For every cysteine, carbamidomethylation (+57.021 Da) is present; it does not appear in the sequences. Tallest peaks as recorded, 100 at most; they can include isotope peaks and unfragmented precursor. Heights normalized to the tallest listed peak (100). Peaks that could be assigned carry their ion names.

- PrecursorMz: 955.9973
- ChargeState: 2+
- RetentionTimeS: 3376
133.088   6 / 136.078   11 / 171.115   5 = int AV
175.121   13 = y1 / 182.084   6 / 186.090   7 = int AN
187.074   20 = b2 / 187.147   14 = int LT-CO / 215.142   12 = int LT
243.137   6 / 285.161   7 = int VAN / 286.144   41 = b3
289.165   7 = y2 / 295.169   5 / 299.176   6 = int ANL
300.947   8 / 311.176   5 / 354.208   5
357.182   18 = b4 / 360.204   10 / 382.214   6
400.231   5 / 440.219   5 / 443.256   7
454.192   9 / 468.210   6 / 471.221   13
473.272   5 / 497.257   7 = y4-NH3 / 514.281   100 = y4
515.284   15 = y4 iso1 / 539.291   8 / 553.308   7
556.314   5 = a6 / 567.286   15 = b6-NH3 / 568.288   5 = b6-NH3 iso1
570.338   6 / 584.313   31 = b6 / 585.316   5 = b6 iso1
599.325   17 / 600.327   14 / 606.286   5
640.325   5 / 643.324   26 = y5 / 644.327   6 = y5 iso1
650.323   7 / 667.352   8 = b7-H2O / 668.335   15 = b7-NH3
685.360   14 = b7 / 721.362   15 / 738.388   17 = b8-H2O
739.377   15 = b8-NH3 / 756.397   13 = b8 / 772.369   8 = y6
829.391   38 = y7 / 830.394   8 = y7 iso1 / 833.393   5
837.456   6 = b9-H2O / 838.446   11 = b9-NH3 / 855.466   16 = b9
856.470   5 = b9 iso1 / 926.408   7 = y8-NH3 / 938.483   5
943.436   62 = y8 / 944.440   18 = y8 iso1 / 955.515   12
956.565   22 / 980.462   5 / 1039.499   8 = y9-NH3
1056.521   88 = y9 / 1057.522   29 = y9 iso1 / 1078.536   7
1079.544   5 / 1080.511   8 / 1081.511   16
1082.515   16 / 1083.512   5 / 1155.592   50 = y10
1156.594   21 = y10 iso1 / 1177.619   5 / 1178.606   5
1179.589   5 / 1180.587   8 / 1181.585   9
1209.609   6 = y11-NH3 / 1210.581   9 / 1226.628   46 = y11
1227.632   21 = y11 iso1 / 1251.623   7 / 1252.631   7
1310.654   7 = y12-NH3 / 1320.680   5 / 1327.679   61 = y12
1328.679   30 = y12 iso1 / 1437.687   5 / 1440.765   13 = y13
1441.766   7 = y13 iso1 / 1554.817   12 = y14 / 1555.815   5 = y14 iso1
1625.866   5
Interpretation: DAVANLTAVLNGEEPQNR (99%)
Modifications: none
Elemental formula: C79H131N25O30
Monoisotopic mass: 1909.9494 Da
Precursor error: +16.0 ppm
Backbone bonds with an ion: 15 of 17
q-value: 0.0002
Measured neutral mass: 1909.980 Da
Order not shown by the fragments: D1-A2, P15-Q16

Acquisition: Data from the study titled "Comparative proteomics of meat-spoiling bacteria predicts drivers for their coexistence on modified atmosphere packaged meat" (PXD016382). The sample: material: bacterial cells; medium: meat simulation medium; time: exponential growth phase. Peptides were generated by digestion with trypsin. Spectra were recorded on Q Exactive HF-X using HCD fragmentation.